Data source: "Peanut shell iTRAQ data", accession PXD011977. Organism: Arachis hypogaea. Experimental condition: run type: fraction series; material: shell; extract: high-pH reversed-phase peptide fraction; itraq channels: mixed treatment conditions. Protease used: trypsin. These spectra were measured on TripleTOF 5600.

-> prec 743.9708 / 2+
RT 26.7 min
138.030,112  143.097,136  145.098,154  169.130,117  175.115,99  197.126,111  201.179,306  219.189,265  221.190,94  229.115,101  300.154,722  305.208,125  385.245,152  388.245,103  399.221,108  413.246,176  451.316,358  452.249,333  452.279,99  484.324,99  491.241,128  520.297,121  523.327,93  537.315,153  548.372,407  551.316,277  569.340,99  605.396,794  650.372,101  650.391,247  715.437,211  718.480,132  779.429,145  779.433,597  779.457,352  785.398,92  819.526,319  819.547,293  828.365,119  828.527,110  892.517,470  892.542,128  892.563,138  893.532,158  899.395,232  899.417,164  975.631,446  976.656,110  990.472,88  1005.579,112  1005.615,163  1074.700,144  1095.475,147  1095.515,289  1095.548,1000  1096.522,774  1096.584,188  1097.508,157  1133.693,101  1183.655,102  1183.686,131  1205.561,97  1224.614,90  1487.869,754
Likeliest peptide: LADLVGVTLGPK[iTRAQ8plex]
Reliability: almost certain
Mods: an iTRAQ 8-plex tag on K12 | Calculated monoisotopic mass: 1485.9073 Da | Mass error: +13.2 ppm | Matched intensity: 29% | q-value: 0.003 | Precursor neutral mass: 1485.927 Da | Residues the ladder does not order: L1-D3
Fragment assignments:
138.030,112[?]  143.097,136[?]  145.098,154[?]  169.130,117[?]  175.115,99[?]  197.126,111[?]  201.179,306[?]  219.189,265[?]  221.190,94[?]  229.115,101[?]  300.154,722[b3]  305.208,125[?]  385.245,152[a4]  388.245,103[?]  399.221,108[?]  413.246,176[b4]  451.316,358[y1]  452.249,333[?]  452.279,99[?]  484.324,99[?]  491.241,128[?]  520.297,121[?]  523.327,93[?]  537.315,153[?]  548.372,407[y2]  551.316,277[b6-H2O]  569.340,99[b6]  605.396,794[y3]  650.372,101[?]  650.391,247[b7-H2O]  715.437,211[?]  718.480,132[y4]  779.429,145[?]  779.433,597[?]  779.457,352[?]  785.398,92[?]  819.526,319[y5]  819.547,293[?]  828.365,119[?]  828.527,110[?]  892.517,470[?]  892.542,128[?]  892.563,138[?]  893.532,158[?]  899.395,232[?]  899.417,164[?]  975.631,446[y7]  976.656,110[?]  990.472,88[?]  1005.579,112[?]  1005.615,163[?]  1074.700,144[y8]  1095.475,147[?]  1095.515,289[?]  1095.548,1000[?]  1096.522,774[?]  1096.584,188[?]  1097.508,157[?]  1133.693,101[?]  1183.655,102[?]  1183.686,131[?]  1205.561,97[?]  1224.614,90[?]  1487.869,754[?]